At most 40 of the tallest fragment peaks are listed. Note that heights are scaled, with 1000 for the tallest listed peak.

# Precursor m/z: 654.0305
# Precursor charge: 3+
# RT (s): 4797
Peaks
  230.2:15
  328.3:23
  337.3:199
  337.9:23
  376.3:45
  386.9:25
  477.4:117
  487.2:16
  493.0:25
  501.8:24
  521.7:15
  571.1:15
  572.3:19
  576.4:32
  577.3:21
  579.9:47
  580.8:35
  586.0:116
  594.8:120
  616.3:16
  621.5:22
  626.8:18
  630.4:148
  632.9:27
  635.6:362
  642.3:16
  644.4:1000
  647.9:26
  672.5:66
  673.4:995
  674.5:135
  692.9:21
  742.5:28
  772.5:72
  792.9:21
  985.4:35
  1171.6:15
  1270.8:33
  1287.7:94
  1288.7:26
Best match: QEEEK[+229.1629]EWVPVTK[+229.1629] [almost certain]
Modified residues: a TMT 6/10/11-plex tag on K5 and a TMT 6/10/11-plex tag on K12 | Calculated monoisotopic mass: 1959.0719 Da | Error: -1.1 ppm | Matched intensity: 85% | Backbone bonds with an ion: 6 of 11 | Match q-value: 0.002 | Source protein: Small ribosomal subunit protein uS5 (PAPYR_3438, A0ABQ9YN29) | Position in protein: 44-55 | Precursor neutral mass: 1959.070 Da | Order not shown by the fragments: Q1-E6
Marked peaks: b8++ = 644.4, y4 = 673.4, b8-H2O++ = 635.6, y4++ = 337.3, y4 isotope = 674.5, b7++ = 594.8, y2 = 477.4, b7-H2O++ = 586.0, b8 = 1287.7, y5 = 772.5, y1 = 376.3, b6-NH3 = 985.4, y3 = 576.4, b10++ = 742.5, b8 isotope = 1288.7, y5++ = 386.9, b6-H2O++ = 493.0, b6++ = 501.8, b11++ = 792.9, b9++ = 692.9

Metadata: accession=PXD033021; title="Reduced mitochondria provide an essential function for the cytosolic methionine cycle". Sample source (organism): Paratrimastix pyriformis. Conditions of this sample: material: cells; tmt channels: differential centrifugation subcellular fractions (LOPIT). The enzyme used for digestion was trypsin. MS/MS on Orbitrap Fusion, fragmentation by CID. Fragment masses are of low resolution, good to about 0.5 m/z.